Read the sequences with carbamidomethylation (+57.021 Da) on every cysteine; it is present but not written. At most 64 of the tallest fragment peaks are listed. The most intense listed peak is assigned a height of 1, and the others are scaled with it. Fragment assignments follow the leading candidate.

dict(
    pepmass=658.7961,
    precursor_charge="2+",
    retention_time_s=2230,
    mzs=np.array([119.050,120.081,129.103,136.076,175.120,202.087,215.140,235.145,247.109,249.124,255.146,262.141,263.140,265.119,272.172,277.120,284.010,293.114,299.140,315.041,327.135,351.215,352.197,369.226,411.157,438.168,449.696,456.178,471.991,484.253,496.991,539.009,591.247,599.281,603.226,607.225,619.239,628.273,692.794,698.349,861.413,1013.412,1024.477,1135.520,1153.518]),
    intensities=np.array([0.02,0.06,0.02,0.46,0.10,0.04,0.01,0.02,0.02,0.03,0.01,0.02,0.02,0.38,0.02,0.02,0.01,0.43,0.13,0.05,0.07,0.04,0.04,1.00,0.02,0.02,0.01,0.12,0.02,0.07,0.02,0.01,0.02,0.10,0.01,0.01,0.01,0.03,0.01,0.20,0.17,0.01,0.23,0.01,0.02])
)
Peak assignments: 136.076 is imm. Y | 175.120 is y1 | 235.145 is internal-YV-28 | 255.146 is y2-17 | 263.140 is internal-YV | 265.119 is a2 | 272.172 is y2 | 293.114 is b2 | 299.140 is internal-YY-28 | 327.135 is internal-YY | 351.215 is y3-18 | 352.197 is y3-17 | 369.226 is y3 | 438.168 is b3-18 | 456.178 is b3 | 484.253 is y4 | 591.247 is a4 | 599.281 is y5 | 619.239 is b4 | 698.349 is y6 | 861.413 is y7 | 1024.477 is y8 | 1153.518 is y9
Suggested sequence: YEYYVDDPPR
How sure: 0.99
Chemical formula: C61H81N13O20
Error: +4.2 ppm
Explained intensity: 89%
Protein match: GTP cyclohydrolase 1 feedback regulatory protein (GCHFR, P30047)
Location: 45-54
Organism: Homo sapiens
Precursor neutral mass: 1315.578 Da
Order not shown by the fragments: none

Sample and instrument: Species: Homo sapiens. Peptides were fragmented with HCD.